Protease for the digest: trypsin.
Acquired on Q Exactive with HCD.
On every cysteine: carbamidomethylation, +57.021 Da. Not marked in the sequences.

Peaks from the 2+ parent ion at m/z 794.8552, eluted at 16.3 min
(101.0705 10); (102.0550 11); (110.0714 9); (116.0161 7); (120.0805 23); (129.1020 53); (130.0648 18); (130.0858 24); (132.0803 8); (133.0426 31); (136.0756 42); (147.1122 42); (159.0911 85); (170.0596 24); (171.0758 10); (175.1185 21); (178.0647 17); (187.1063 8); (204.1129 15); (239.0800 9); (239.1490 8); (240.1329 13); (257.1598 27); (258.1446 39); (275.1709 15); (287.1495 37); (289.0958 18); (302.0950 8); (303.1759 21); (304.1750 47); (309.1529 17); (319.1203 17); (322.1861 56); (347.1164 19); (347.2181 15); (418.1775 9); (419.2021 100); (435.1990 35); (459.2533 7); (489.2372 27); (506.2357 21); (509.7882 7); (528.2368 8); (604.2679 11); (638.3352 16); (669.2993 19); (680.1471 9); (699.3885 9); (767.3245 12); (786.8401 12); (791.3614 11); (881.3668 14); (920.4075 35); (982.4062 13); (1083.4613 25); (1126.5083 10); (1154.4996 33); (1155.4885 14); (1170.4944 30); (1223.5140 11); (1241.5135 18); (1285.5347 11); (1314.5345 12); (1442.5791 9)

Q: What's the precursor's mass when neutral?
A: 1587.696 Da, calculated as (m/z − 1.00728) × 2.

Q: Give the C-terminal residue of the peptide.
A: Residue: lysine (K).

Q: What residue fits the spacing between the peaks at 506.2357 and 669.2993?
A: The interval measures 163.0636 and matches tyrosine (Y), residue mass 163.0633.

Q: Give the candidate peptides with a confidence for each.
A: FRN[Deamidated]GESVEYACQK, 0.99

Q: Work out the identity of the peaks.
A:
m/z 101.0705: Q immonium
m/z 102.0550: E immonium
m/z 120.0805: F immonium
m/z 129.1020: y1-H2O
m/z 130.0858: y1-NH3
m/z 133.0426: C(cam) immonium
m/z 136.0756: Y immonium
m/z 147.1122: y1
m/z 187.1063: internal SV
m/z 257.1598: y2-H2O
m/z 258.1446: y2-NH3
m/z 275.1709: y2
m/z 287.1495: b2-NH3
m/z 289.0958: internal CQ
m/z 302.0950: internal N[Deamidated]GE
m/z 304.1750: b2
m/z 418.1775: y3-NH3
m/z 419.2021: b3
m/z 435.1990: y3
m/z 506.2357: y4
m/z 669.2993: y5
m/z 791.3614: b7
m/z 920.4075: b8
m/z 1083.4613: b9
m/z 1126.5083: a10
m/z 1154.4996: b10
m/z 1170.4944: y10
m/z 1285.5347: y11
m/z 1314.5345: b11
m/z 1442.5791: b12

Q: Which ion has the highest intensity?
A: The ion at m/z 419.2021 is b3, corresponding to the first 3 residues (FRN), charge 1+.

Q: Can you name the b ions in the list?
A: b2, b3, b7, b8, b9, b10, b11 and b12.

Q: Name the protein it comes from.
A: Complement factor H (cfhl5, A0ABM3CBB4), residues 311 to 323.